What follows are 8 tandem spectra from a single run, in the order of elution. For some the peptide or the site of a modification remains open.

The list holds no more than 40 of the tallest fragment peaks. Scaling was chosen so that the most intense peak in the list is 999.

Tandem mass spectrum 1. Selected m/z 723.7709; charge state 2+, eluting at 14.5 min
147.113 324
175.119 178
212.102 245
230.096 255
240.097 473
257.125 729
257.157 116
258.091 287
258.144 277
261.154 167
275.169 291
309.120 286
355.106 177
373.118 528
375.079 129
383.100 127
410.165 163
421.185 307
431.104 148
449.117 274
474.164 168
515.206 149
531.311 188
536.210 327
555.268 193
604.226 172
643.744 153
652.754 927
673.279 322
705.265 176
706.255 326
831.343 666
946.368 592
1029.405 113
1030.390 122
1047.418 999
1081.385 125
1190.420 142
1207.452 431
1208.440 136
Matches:
1) [Formyl]-NPC[Carbamidomethyl]TDGTHDC[Carbamidomethyl]NK (prob. 0.65)
Observed mass: 1445.527 Da
Peak identities:
147.113 324 y1
175.119 178 ?
212.102 245 a2
230.096 255 internal PC[Carbamidomethyl]-CO
240.097 473 b2
257.125 729 ?
257.157 116 ?
258.091 287 internal PC[Carbamidomethyl]
258.144 277 ?
261.154 167 y2
275.169 291 ?
309.120 286 ?
355.106 177 ?
373.118 528 ?
375.079 129 ?
383.100 127 b3-NH3
410.165 163 ?
421.185 307 y3
431.104 148 ?
449.117 274 ?
474.164 168 internal PC[Carbamidomethyl]TD
515.206 149 y9-H2O 2+
531.311 188 ?
536.210 327 y4
555.268 193 ?
604.226 172 y10 2+
643.744 153 y11-H2O 2+
652.754 927 y11 2+
673.279 322 y5
705.265 176 ?
706.255 326 ?
831.343 666 y7
946.368 592 y8
1029.405 113 y9-H2O
1030.390 122 y9-NH3
1047.418 999 y9
1081.385 125 ?
1190.420 142 y10-NH3
1207.452 431 y10
1208.440 136 ?

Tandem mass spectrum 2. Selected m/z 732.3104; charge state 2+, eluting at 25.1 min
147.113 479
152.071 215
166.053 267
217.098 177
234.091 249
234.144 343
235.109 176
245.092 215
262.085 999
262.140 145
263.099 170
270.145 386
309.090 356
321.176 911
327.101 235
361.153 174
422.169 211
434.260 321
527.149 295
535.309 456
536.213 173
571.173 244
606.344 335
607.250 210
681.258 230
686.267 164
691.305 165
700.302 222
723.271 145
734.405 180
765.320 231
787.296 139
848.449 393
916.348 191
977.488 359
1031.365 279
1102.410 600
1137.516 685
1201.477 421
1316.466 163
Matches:
1) YM[Dioxidation]C[Carbamidomethyl]ENQATISSK (prob. 0.85)
Mods: dioxidation on M2 and carbamidomethylation on C3 | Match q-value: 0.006 | Organism: Mus musculus | Observed mass: 1462.606 Da
Peak identities:
147.113 479 y1
152.071 215 ?
166.053 267 ?
217.098 177 ?
234.091 249 ?
234.144 343 y2
235.109 176 ?
245.092 215 ?
262.085 999 ?
262.140 145 ?
263.099 170 ?
270.145 386 ?
309.090 356 b2-H2O
321.176 911 y3
327.101 235 b2
361.153 174 ?
422.169 211 ?
434.260 321 y4
527.149 295 ?
535.309 456 y5
536.213 173 ?
571.173 244 ?
606.344 335 y6
607.250 210 ?
681.258 230 ?
686.267 164 ?
691.305 165 ?
700.302 222 ?
723.271 145 ?
734.405 180 y7
765.320 231 ?
787.296 139 ?
848.449 393 y8
916.348 191 ?
977.488 359 y9
1031.365 279 ?
1102.410 600 ?
1137.516 685 y10
1201.477 421 ?
1316.466 163 ?

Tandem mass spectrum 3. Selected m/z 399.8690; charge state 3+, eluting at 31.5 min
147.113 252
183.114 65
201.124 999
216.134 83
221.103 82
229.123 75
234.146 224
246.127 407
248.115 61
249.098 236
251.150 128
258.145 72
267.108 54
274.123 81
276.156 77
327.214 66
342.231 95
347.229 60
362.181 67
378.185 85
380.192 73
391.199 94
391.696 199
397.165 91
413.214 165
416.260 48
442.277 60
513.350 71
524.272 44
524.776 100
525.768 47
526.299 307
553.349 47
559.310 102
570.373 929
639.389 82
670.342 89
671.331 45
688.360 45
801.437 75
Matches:
1) MQHLEQ[Ammonia-loss]TLSK (prob. 0.75)
Observed mass: 1196.585 Da
Peak identities:
147.113 252 y1
183.114 65 ?
201.124 999 ?
216.134 83 y2-H2O
221.103 82 ?
229.123 75 ?
234.146 224 y2
246.127 407 ?
248.115 61 ?
249.098 236 ?
251.150 128 ?
258.145 72 ?
267.108 54 ?
274.123 81 ?
276.156 77 ?
327.214 66 ?
342.231 95 ?
347.229 60 y3
362.181 67 ?
378.185 85 ?
380.192 73 ?
391.199 94 ?
391.696 199 ?
397.165 91 b3
413.214 165 ?
416.260 48 ?
442.277 60 ?
513.350 71 ?
524.272 44 ?
524.776 100 y9-H2O 2+
525.768 47 ?
526.299 307 ?
553.349 47 ?
559.310 102 y5
570.373 929 ?
639.389 82 ?
670.342 89 y6-H2O
671.331 45 y6-NH3
688.360 45 y6
801.437 75 y7

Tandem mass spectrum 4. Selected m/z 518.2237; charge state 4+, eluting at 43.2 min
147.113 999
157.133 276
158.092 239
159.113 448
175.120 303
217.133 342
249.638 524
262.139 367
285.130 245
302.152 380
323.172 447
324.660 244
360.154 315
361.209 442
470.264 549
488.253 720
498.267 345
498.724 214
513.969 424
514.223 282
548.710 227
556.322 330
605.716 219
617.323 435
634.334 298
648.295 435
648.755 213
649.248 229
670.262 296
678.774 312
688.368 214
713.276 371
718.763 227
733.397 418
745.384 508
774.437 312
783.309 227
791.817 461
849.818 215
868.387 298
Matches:
1) KPFDPENTEEAEFHVDK with a calcium ion in place of two protons (+37.947 Da) (unlocalised) (prob. 0.90)
Organism: Mus musculus | Observed mass: 2068.866 Da
Peak identities:
147.113 999 y1
157.133 276 ?
158.092 239 ?
159.113 448 ?
175.120 303 ?
217.133 342 ?
249.638 524 y4 2+
262.139 367 y2
285.130 245 ?
302.152 380 ?
323.172 447 y5 2+
324.660 244 ?
360.154 315 internal PFD
361.209 442 y3
470.264 549 ?
488.253 720 b4
498.267 345 y4
498.724 214 ?
513.969 424 precursor-NH3 4+
514.223 282 precursor-NH3 4+ isotope
548.710 227 b9 2+
556.322 330 ?
605.716 219 ?
617.323 435 ?
634.334 298 ?
648.295 435 ?
648.755 213 b11 2+
649.248 229 ?
670.262 296 y11-NH3 2+
678.774 312 y11 2+
688.368 214 ?
713.276 371 b12 2+
718.763 227 ?
733.397 418 ?
745.384 508 ?
774.437 312 ?
783.309 227 y13-NH3 2+
791.817 461 y13 2+
849.818 215 ?
868.387 298 ?

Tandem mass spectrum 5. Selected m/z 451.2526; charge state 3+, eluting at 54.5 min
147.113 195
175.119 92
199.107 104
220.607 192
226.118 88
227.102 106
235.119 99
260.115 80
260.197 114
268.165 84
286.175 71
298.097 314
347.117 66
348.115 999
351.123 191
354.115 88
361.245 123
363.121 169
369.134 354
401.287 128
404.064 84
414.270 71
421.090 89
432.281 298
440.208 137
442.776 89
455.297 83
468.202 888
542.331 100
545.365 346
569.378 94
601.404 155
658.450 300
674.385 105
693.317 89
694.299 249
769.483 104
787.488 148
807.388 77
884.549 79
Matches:
1) HC[Carbamidomethyl]AVPQ[Deamidated]LIATLK (prob. 0.99)
Mods: carbamidomethylation on C2 and deamidation on Q6 | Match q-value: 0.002 | Organism: Mus musculus | Observed mass: 1350.736 Da
Peak identities:
147.113 195 y1
175.119 92 ?
199.107 104 internal PQ[Deamidated]-CO
220.607 192 ?
226.118 88 ?
227.102 106 internal PQ[Deamidated]
235.119 99 ?
260.115 80 ?
260.197 114 y2
268.165 84 internal AVP
286.175 71 internal IAT
298.097 314 b2
347.117 66 ?
348.115 999 ?
351.123 191 b3-H2O
354.115 88 ?
361.245 123 y3
363.121 169 ?
369.134 354 b3
401.287 128 ?
404.064 84 ?
414.270 71 y4-H2O
421.090 89 ?
432.281 298 y4
440.208 137 a4
442.776 89 y8 2+
455.297 83 ?
468.202 888 b4
542.331 100 ?
545.365 346 y5
569.378 94 ?
601.404 155 ?
658.450 300 y6
674.385 105 ?
693.317 89 ?
694.299 249 b6
769.483 104 y7-H2O
787.488 148 y7
807.388 77 b7
884.549 79 y8

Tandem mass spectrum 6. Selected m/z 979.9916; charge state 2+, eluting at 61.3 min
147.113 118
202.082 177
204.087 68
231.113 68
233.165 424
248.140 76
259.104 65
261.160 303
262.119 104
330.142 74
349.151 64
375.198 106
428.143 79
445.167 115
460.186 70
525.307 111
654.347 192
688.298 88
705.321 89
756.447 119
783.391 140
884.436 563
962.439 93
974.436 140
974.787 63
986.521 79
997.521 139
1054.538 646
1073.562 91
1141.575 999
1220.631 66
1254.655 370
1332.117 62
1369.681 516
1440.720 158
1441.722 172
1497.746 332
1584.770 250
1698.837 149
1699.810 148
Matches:
1) IFNSGADLSGITEEN[Ammonia-loss]APLK (prob. 0.70)
Observed mass: 1957.969 Da
Peak identities:
147.113 118 y1
202.082 177 internal NS
204.087 68 ?
231.113 68 ?
233.165 424 a2
248.140 76 ?
259.104 65 internal NSG
261.160 303 b2
262.119 104 internal FN
330.142 74 internal NSGA
349.151 64 internal FNS
375.198 106 b3
428.143 79 ?
445.167 115 ?
460.186 70 ?
525.307 111 y5
654.347 192 y6
688.298 88 b7-NH3
705.321 89 b7
756.447 119 ?
783.391 140 y7
884.436 563 y8
962.439 93 ?
974.436 140 ?
974.787 63 ?
986.521 79 ?
997.521 139 y9
1054.538 646 y10
1073.562 91 ?
1141.575 999 y11
1220.631 66 ?
1254.655 370 y12
1332.117 62 ?
1369.681 516 y13
1440.720 158 y14
1441.722 172 y14 isotope
1497.746 332 y15
1584.770 250 y16
1698.837 149 y17
1699.810 148 b17

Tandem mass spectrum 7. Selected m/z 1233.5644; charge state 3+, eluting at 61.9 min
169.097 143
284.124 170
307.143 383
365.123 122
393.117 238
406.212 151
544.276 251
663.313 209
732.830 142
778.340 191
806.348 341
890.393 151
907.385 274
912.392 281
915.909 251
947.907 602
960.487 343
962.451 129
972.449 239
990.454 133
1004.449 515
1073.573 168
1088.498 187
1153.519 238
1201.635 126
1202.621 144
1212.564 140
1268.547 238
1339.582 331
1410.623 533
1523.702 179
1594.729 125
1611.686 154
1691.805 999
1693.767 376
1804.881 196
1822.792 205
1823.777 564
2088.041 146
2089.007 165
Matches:
1) KAH[Carbamidomethyl]C[Carbamidomethyl]LSEVEHDTM[Oxidation]PADLPAIAADFVEDQEVC[Carbamidomethyl]K (prob. 0.20)
2) KAHC[Carbamidomethyl]LSEVEH[Carbamidomethyl]DTM[Oxidation]PADLPAIAADFVEDQEVC[Carbamidomethyl]K (prob. 0.20)
3) [Carbamidomethyl]-KAHC[Carbamidomethyl]LSEVEHDTM[Oxidation]PADLPAIAADFVEDQEVC[Carbamidomethyl]K (prob. 0.15)
4) K[Carbamidomethyl]AHC[Carbamidomethyl]LSEVEHDTM[Oxidation]PADLPAIAADFVEDQEVC[Carbamidomethyl]K (prob. 0.10)
Observed mass: 3697.671 Da
Peak identities, taking the likeliest candidate:
169.097 143 internal PA
284.124 170 internal PAD
307.143 383 y2
365.123 122 ?
393.117 238 ?
406.212 151 y3
544.276 251 ?
663.313 209 y5
732.830 142 b12 2+
778.340 191 y6
806.348 341 b13 2+
890.393 151 b15 2+
907.385 274 y7
912.392 281 ?
915.909 251 ?
947.907 602 b16 2+
960.487 343 ?
962.451 129 ?
972.449 239 ?
990.454 133 ?
1004.449 515 b17 2+
1073.573 168 ?
1088.498 187 b19 2+
1153.519 238 y9
1201.635 126 ?
1202.621 144 ?
1212.564 140 ?
1268.547 238 y10
1339.582 331 y11
1410.623 533 y12
1523.702 179 y13
1594.729 125 y14
1611.686 154 b13
1691.805 999 y15
1693.767 376 ?
1804.881 196 y16
1822.792 205 ?
1823.777 564 ?
2088.041 146 ?
2089.007 165 ?

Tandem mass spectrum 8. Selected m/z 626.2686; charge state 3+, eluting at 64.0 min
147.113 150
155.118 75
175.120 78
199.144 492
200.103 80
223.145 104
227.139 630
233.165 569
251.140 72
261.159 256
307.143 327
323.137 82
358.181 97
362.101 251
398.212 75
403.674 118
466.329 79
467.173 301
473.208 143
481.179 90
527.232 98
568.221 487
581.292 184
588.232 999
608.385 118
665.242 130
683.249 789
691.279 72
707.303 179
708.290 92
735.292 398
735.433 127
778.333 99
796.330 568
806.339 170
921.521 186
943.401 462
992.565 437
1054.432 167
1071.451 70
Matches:
1) [Delta:H(2)C(2)]-TVMDDFAQFLDTC[Carbamidomethyl]C[Carbamidomethyl]K (prob. 0.90)
Mods: an acetaldehyde adduct on the N-terminus, carbamidomethylation on C13 and carbamidomethylation on C14 | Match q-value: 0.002 | Organism: Mus musculus | Observed mass: 1875.784 Da
Peak identities:
147.113 150 y1
155.118 75 ?
175.120 78 ?
199.144 492 a2
200.103 80 internal AQ
223.145 104 ?
227.139 630 b2
233.165 569 internal FL-CO
251.140 72 ?
261.159 256 internal FL
307.143 327 y2
323.137 82 ?
358.181 97 b3
362.101 251 internal MDD
398.212 75 ?
403.674 118 ?
466.329 79 ?
467.173 301 y3
473.208 143 b4
481.179 90 ?
527.232 98 y8-H2O 2+
568.221 487 y4
581.292 184 ?
588.232 999 b5
608.385 118 ?
665.242 130 y5-H2O
683.249 789 y5
691.279 72 ?
707.303 179 ?
708.290 92 ?
735.292 398 ?
735.433 127 ?
778.333 99 ?
796.330 568 y6
806.339 170 b7
921.521 186 ?
943.401 462 y7
992.565 437 ?
1054.432 167 y8-NH3
1071.451 70 y8

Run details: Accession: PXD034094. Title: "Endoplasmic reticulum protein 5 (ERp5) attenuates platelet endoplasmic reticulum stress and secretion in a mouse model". In terms of species, the sample is from Mus musculus. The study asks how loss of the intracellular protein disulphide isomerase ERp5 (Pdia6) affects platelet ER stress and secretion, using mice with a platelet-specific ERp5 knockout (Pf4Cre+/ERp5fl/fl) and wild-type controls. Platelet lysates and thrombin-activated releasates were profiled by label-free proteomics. Sample details: genotype: wild type; material: platelet releasate; treatment: thrombin 0.5 U/ml; time: 5 min; sex: male. The proteins underwent trypsin digestion. Acquisition details: instrument Q Exactive HF, fragmentation HCD.